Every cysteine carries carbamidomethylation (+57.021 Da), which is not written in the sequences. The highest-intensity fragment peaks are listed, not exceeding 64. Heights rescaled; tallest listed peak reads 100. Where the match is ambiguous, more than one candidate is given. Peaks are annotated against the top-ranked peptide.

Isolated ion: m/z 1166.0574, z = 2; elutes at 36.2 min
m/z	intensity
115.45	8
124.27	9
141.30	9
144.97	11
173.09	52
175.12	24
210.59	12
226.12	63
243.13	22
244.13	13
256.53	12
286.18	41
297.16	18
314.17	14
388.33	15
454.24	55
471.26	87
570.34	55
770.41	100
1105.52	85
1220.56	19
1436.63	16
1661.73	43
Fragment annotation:
mz,ion
770.41,y7
471.26,y4
1105.52,y10
226.12,PQ internal
570.34,y5
454.24,y4-NH3
173.09,b2
1661.73,y15
286.18,b3
175.12,y1
243.13,LE internal
1220.56,y11
297.16,APQ internal
1436.63,y13
First choice: TALLEAAPQSEDGYDAEVPAQR (high, 90%)
PTMs: none; Chemical formula: C99H155N27O38; Calculated mass: 2330.1026 Da; Precursor mass error: -1.0 ppm; Matched intensity: 87%; Bond coverage: 10 of 21; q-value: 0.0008; Source protein: Ribosome hibernation promoting factor (raiA, A0AA45L494); Taxon: Actinosynnema pretiosum; Measured neutral mass: 2330.100 Da; Order not shown by the fragments: T1-A2, L4-A7, P8-Q9, S10-E11, G13-D15, A16-E17, P19-Q21

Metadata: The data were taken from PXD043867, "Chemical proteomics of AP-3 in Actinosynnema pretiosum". The sample is from Actinosynnema pretiosum. Conditions of this sample: strain: ATCC 31280; material: mycelium cell lysate; genotype: wild type; extract: photoaffinity probe pull-down, streptavidin enrichment; tmt mix: dead-YNE control probe (126) and QG-YNE AP-3 probe (127). Protease for the digest: trypsin. Instrument = Orbitrap Fusion Lumos; fragmentation = HCD.